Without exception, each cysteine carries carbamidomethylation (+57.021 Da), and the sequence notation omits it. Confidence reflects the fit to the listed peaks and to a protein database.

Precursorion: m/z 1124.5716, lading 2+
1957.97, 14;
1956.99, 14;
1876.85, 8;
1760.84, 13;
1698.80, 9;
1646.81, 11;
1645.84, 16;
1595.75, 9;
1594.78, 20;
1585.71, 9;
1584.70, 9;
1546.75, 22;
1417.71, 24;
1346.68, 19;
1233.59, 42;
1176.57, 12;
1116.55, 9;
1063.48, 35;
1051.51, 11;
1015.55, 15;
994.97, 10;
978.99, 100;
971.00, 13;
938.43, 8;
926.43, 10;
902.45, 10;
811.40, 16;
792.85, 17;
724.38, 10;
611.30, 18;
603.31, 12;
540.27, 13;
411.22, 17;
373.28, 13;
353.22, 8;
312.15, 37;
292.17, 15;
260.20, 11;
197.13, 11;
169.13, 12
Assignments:
260.20 → y2+
373.28 → y3+
811.40 → y6+
926.43 → y7+
1063.48 → y8+
1176.57 → y9+
1233.59 → y10+
1346.68 → y11+
1417.71 → y12+
1546.75 → y13+
1645.84 → y14+
1956.99 → y17+
978.99 → y17++
292.17 → b2+
603.31 → b5+
902.45 → b8+
1015.55 → b9+
1760.84 → b15+
938.43 → b16++
994.97 → b17++
1051.51 → b18++
169.13 → internal PV-CO
197.13 → internal PV
312.15 → internal PVD
411.22 → internal PVDV
540.27 → internal PVDVE
Call: YKPVDVEALGLHDYCDIIK
Est. probability: 99%
Calculated monoisotopic mass: 2247.1246 Da; Precursor mass error: +1.8 ppm; Source protein: Bromodomain-containing protein 4 (BRD4, O60885); Residues: 377-395; Species: Homo sapiens

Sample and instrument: The sample under study is from Homo sapiens. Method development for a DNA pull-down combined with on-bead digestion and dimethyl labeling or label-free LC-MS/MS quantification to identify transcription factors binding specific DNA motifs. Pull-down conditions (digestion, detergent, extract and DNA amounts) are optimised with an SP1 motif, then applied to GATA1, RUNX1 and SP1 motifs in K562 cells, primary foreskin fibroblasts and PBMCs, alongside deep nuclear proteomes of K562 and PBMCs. Recorded for this sample: strain: K562; treatment: none (nuclear proteome); extract: nuclear extract, FASP digest; method: label-free, SAX fractionation; fraction: SAX pH 3. MS2 fragmentation method: HCD.